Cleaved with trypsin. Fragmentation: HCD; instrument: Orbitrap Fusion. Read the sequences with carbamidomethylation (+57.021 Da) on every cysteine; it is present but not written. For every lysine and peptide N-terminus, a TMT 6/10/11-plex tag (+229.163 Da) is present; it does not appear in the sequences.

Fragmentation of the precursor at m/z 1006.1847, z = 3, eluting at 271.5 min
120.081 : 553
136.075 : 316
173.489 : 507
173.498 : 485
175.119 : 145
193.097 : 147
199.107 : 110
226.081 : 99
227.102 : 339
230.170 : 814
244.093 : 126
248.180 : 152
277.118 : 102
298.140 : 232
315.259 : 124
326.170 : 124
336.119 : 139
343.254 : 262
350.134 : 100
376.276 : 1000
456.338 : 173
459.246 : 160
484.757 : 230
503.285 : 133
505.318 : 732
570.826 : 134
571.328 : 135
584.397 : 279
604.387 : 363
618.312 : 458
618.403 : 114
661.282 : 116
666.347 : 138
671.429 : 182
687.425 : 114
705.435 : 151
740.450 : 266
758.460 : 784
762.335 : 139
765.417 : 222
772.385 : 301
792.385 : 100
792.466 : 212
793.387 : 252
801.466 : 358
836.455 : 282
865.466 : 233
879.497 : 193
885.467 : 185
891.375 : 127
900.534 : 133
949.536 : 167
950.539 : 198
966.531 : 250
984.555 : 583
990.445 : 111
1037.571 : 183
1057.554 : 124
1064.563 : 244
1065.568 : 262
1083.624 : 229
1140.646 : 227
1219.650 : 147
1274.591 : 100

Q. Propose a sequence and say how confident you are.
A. ILQSSPEVGYDAMLGDFVNM[Oxidation]VEK (prob. 0.95)

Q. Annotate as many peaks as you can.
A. imm F = 120.08; imm Y = 136.08; int. PE-CO = 199.11; int. PE = 227.10; whole tag = 230.17; a1 = 315.26; int. PEV = 326.17; int. GYD = 336.12; b1 = 343.25; int. YDA = 350.13; y1 = 376.28; b2 = 456.34; y2 = 505.32; b3 = 584.40; y3 = 604.39; int. PEVGYD = 661.28; b4 = 671.43; y4-CH4SO = 687.43; b5-H2O = 740.45; b5 = 758.46; y5-CH4SO = 801.47; y5 = 865.47; y6-CH4SO = 900.53; b7 = 984.56; b8 = 1083.62; b9 = 1140.65; y9-CH4SO = 1219.65
Likely co-fragmented peptide: ICDPGLTAFEPEALGNLVEGMDFHR (3+), giving y1 = 175.12; y3 = 459.25; b2 = 503.29; b3 = 618.31; y6 = 762.34; b5 = 772.39; b6 = 885.47; y7 = 891.38; y8 = 990.45; b8 = 1057.55; y11 = 1274.59